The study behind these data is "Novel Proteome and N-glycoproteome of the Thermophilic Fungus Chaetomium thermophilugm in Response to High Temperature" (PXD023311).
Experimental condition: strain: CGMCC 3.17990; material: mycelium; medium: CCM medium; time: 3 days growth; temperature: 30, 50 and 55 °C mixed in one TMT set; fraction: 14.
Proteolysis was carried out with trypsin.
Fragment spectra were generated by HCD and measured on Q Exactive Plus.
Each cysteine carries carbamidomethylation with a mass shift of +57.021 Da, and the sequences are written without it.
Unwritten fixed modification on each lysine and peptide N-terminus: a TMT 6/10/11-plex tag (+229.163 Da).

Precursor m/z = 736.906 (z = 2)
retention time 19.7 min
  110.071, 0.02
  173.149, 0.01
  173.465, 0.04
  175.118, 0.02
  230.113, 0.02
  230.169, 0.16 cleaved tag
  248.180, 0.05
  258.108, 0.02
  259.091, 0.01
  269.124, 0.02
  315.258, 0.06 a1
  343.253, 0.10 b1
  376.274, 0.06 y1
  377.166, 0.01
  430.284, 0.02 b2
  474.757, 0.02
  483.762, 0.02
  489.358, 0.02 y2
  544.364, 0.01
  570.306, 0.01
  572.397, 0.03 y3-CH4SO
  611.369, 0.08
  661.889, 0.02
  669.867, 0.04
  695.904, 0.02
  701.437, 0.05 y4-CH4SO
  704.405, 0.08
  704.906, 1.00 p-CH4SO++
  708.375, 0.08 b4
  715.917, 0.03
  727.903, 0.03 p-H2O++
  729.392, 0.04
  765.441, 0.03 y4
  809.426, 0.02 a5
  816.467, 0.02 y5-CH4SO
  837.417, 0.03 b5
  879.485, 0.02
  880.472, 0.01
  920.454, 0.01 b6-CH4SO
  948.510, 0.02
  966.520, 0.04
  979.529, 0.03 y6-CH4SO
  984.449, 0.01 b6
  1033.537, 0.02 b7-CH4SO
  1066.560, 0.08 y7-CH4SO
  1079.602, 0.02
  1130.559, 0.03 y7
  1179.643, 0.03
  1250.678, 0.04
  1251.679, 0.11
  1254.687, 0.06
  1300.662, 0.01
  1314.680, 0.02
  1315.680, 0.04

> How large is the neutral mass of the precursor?
1471.797 Da, where the mass equals 2 times (m/z − 1.00728).

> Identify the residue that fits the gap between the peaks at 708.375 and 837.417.
The gap is 129.042, which matches glutamate (E), residue mass 129.043.

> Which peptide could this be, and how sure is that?
ISYDEM[Oxidation]LK
Confidence in the match: very strong, 99%

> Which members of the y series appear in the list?
y1, y2, y4 and y7.

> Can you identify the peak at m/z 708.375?
At m/z 708.375: b4, corresponding to the first 4 residues (ISYD), charge 1+.